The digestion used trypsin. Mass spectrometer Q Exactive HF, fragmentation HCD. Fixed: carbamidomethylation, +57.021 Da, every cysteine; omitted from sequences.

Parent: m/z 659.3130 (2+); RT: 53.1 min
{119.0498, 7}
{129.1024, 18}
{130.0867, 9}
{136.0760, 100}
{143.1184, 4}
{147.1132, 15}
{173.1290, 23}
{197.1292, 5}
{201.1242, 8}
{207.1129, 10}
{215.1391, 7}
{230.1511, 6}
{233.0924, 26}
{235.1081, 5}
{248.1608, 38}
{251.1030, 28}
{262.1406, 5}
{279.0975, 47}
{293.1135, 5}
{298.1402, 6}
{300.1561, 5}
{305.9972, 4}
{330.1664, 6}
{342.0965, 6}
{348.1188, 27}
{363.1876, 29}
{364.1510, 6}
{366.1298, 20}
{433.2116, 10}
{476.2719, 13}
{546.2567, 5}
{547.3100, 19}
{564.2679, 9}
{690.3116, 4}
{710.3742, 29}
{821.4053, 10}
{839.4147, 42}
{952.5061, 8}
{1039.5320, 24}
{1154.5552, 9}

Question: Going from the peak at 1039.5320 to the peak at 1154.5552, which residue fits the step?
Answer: Peak-to-peak difference 115.0232; matches aspartate (D), residue mass 115.0269.

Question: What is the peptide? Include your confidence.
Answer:
1. YDSIEYAIDTK, 99%

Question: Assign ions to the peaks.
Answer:
129.1024 y1-H2O
130.0867 y1-NH3
136.0760 imm. Y
147.1132 y1
173.1290 internal-SI-CO
201.1242 internal-SI
207.1129 internal-YA-CO
230.1511 y2-H2O
235.1081 internal-YA
248.1608 y2
251.1030 a2
279.0975 b2
293.1135 internal-EY
300.1561 internal-AID
330.1664 internal-SIE
348.1188 b3-H2O
363.1876 y3
364.1510 internal-EYA
366.1298 b3
476.2719 y4
547.3100 y5
710.3742 y6
821.4053 y7-H2O
839.4147 y7
952.5061 y8
1039.5320 y9
1154.5552 y10

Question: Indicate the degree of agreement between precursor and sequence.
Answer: Compared with the calculated m/z (659.3141), the error amounts to -1.6 ppm.

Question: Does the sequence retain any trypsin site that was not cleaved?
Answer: No.

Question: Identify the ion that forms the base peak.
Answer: You are looking at imm. Y at m/z 136.0760, which corresponds to the immonium ion of tyrosine.

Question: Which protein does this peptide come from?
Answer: inorganic diphosphatase (ppaC, Q18D73), residues 182 to 192.